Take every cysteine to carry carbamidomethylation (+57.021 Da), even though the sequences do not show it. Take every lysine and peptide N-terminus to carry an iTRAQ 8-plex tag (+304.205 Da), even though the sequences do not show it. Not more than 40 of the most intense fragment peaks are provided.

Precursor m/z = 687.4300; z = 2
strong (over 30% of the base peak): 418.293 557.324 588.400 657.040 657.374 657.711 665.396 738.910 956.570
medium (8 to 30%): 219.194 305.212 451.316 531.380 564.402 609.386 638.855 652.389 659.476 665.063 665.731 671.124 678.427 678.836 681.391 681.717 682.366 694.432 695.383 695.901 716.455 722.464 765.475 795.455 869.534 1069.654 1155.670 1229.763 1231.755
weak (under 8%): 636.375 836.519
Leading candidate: LSFLASK, 99%
PTMs: only the fixed ones
Formula: C50[13C]14H108N14[15N]2O16
Protein match: Uncharacterized protein (PHATRDRAFT_50236, B7GDE6)
Residues: 89-95
Order taken from the database: none
Marked peaks:
* 451.316 = y1
* 609.386 = y3
* 722.464 = y4
* 869.534 = y5
* 956.570 = y6
* 418.293 = b1
* 652.389 = b3
* 765.475 = b4
* 836.519 = b5
* 678.427 = parent-H2O++
* 305.212 = whole tag

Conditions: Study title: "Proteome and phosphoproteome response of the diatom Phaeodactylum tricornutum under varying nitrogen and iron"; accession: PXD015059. The sample material stems from Phaeodactylum tricornutum. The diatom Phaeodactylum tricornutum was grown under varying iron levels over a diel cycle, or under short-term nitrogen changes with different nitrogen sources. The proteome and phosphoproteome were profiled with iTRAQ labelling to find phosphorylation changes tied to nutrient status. Proteins were cut into peptides with trypsin. Mass spectrometer used: LTQ Orbitrap Velos.